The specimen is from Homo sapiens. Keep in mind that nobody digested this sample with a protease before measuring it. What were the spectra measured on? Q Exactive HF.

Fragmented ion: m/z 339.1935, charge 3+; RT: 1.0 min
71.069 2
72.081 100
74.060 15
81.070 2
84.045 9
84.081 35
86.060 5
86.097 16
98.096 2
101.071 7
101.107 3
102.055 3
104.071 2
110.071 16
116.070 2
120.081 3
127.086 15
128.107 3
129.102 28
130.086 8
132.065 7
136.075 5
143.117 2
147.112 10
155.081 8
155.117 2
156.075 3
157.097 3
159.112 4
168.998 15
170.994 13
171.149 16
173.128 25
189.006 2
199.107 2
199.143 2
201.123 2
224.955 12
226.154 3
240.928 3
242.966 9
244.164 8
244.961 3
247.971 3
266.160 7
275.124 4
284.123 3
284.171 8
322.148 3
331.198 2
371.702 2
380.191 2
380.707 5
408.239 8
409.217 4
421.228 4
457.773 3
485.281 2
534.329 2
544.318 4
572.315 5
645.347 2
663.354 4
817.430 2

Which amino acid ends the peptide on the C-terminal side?
Lysine, i.e. K.

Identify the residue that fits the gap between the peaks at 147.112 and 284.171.
A difference of 137.059 is observed; it matches histidine (H), residue mass 137.059.

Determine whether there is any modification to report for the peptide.
No.

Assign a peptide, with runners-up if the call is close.
VVGPELHHK
Est. probability: 0.99

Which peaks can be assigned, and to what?
72.081: immonium V
74.060: y1^2
84.045: immonium E-H2O
84.081: immonium K-NH3
86.097: immonium L/I
101.107: immonium K
102.055: immonium E
110.071: immonium H
127.086: internal GP-CO
129.102: y1-H2O
130.086: y1-NH3
147.112: y1
155.081: internal GP
157.097: internal VG
171.149: a2
199.143: b2
266.160: y2-H2O
275.124: internal HH
284.123: internal GPE
284.171: y2
371.702: y6-H2O^2
380.191: internal ELH
380.707: y6^2
409.217: y7^2
421.228: y3
645.347: y5-H2O
663.354: y5
817.430: y7

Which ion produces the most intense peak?
That's immonium V at m/z 72.081, in other words the immonium ion of valine.